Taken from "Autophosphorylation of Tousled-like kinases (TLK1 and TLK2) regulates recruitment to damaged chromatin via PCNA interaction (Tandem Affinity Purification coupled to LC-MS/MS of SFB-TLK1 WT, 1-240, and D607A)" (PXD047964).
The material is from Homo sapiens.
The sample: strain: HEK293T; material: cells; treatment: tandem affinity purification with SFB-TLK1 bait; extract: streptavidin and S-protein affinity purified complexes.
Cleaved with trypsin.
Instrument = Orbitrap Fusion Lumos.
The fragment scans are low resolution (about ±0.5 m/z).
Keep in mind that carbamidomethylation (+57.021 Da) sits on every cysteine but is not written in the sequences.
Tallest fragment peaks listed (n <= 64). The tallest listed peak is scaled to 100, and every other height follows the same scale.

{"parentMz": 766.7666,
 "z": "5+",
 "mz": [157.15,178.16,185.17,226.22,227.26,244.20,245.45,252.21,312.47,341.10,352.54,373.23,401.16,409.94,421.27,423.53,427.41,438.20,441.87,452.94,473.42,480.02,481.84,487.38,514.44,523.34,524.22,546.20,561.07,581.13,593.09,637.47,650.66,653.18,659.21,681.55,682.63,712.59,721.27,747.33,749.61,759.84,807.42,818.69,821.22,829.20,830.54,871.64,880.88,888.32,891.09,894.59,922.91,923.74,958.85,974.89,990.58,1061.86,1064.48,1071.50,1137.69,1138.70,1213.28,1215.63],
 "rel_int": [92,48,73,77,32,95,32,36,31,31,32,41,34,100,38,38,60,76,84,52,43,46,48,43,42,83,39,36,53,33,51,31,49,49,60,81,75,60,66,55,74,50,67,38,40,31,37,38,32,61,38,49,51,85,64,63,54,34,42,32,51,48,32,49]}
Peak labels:
244.20: y2
157.15: a2
681.55: y6
226.22: y2-H2O
185.17: b2
747.33: p-H3PO4⁵⁺
990.58: y9
1137.69: y10
481.84: b9²⁺
818.69: y7
Peptide: SPQNSHSHST[Phospho]PSSSVRPNSPSPTALAFGDHPIVQPK at M+1 (confidence 25%) / SPQNSHSHSTPSSSVRPNS[Phospho]PSPTALAFGDHPIVQPK at M+1 (confidence 20%) / SPQNSHSHSTPSSSVRPNSPS[Phospho]PTALAFGDHPIVQPK at M+1 (confidence 10%) / SPQNSHSHS[Phospho]TPSSSVRPNSPSPTALAFGDHPIVQPK at M+1 (confidence 5%) / other (confidence 40%)